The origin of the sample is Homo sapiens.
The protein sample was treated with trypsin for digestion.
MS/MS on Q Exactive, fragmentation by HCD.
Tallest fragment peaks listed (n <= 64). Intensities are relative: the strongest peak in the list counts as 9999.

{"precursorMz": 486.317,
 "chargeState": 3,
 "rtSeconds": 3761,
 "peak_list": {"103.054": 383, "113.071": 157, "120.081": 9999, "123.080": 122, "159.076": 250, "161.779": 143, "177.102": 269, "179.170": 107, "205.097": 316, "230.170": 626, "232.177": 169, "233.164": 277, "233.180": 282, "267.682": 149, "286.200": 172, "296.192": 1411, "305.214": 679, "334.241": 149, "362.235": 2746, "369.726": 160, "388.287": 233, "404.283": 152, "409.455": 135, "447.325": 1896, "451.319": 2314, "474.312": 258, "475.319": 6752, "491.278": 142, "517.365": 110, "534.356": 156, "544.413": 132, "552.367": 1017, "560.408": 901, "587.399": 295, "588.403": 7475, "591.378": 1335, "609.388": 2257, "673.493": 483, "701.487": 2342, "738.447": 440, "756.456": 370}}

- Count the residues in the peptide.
  Peptide length = 8 residues.

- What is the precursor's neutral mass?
  Multiplying (m/z − 1.00728) by 3 gives a neutral mass of 1455.929 Da.

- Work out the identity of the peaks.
  120.081 -> immonium F, 159.076 -> int. GT, 177.102 -> int. FG-CO, 205.097 -> int. FG, 267.682 -> y2-H2O++, 296.192 -> y3-H2O++, 305.214 -> whole tag, 334.241 -> a1, 362.235 -> b1, 369.726 -> y4-H2O++, 447.325 -> a2, 451.319 -> y1, 475.319 -> b2, 534.356 -> y2-H2O, 552.367 -> y2, 560.408 -> a3, 588.403 -> b3, 591.378 -> y3-H2O, 609.388 -> y3, 673.493 -> a4, 701.487 -> b4, 738.447 -> y4-H2O, 756.456 -> y4

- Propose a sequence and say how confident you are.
  (+304.21)-GILLFGTK(+304.21)
Est. probability: 99%

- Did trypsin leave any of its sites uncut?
  There are none.

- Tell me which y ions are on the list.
  y1, y2, y3 and y4.